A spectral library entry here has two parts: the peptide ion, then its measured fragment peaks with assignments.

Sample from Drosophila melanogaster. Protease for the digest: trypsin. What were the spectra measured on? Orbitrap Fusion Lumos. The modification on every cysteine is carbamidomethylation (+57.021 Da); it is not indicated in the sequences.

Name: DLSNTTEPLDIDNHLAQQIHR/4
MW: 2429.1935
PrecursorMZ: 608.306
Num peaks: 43
175.117 17 y1
183.149 11
201.123 166 a2
202.081 20 internal SN
229.118 39 b2
303.129 14 internal SNT
312.176 19 y2
316.152 12 b3
326.172 19 internal PLD
515.207 10
531.244 18 b5
554.286 17 internal PLDID
557.635 16
614.279 14 b6-H2O
664.350 16 y5-NH3
681.386 25 y5
708.331 14
743.337 15
744.322 12
752.419 54 y6
753.413 18
792.402 12
802.408 13
826.938 40 y14-NH3++
827.425 16
865.510 30 y7
950.492 35 y16++
975.481 10
1001.029 13 y17++
1002.542 17 y8
1116.607 66 y9
1117.571 12
1215.604 55 parent++
1231.619 88 y10
1344.728 95 y11
1442.741 36 y12-NH3
1459.747 292 y12
1572.823 99 y13
1669.887 999 y14
1780.916 77 y15-H2O
1798.931 63 y15
1899.945 65 y16
2001.018 45 y17
Certainty: 99%

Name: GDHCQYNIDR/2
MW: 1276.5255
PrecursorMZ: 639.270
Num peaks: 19
128.612 78
175.117 216 y1
214.735 98
269.629 120
310.114 187 b3
324.778 131
499.184 116
517.275 176 y4
553.246 513 y8++
553.738 263
599.758 215
621.262 183
630.768 59 parent-NH3++
680.344 288 y5
791.373 261 y6-NH3
808.396 365 y6
968.415 672 y7
969.453 221
1259.538 999
Certainty: 99%

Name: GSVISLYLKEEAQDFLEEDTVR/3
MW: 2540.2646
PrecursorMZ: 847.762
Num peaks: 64
159.090 71
226.117 135 b3-H2O
244.165 248
342.176 94
359.201 228
490.257 64 y4
511.324 55
515.294 274
545.279 63
602.325 442
619.307 82 y5
641.289 83
673.359 702
673.787 67
748.349 375 y6
786.433 138
787.412 76
830.396 58
854.904 68 y14++
855.396 65
861.427 197 y7
887.486 55
911.464 72 y15++
928.452 157
942.400 282
973.474 65
974.502 120
975.521 66
977.470 85
1008.498 144 y8
1010.082 98
1050.023 79
1082.528 143
1090.598 306 b10
1093.025 233 y18++
1102.420 83
1123.521 268 y9
1140.502 61
1149.553 61
1150.101 73
1172.122 106
1185.554 999
1195.626 96
1207.642 138
1208.171 98
1240.584 55
1243.178 62
1251.612 90
1292.662 98
1293.192 121
1293.726 88
1302.199 68
1345.592 113
1346.567 97
1370.603 69
1580.680 74 y13
1612.740 135
1613.724 153
1984.936 285 y16
2017.123 406
2167.039 169 b19
2180.215 983
2343.289 337
2482.303 186
Certainty: 99%

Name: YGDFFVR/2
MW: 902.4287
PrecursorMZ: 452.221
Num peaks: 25
99.058 11
119.050 20
120.080 37 imm. F
122.081 24
127.708 18
136.075 635 imm. Y
165.396 20
175.119 67 y1
193.096 41 a2
221.098 85
249.096 59
251.139 46
267.109 39
274.188 29 y2
320.132 38
322.175 32
336.118 60 b3
379.221 33
421.257 102 y3
434.240 115
488.947 31
568.324 343 y4
619.387 80
683.354 325 y5
740.377 999 y6
Certainty: 99%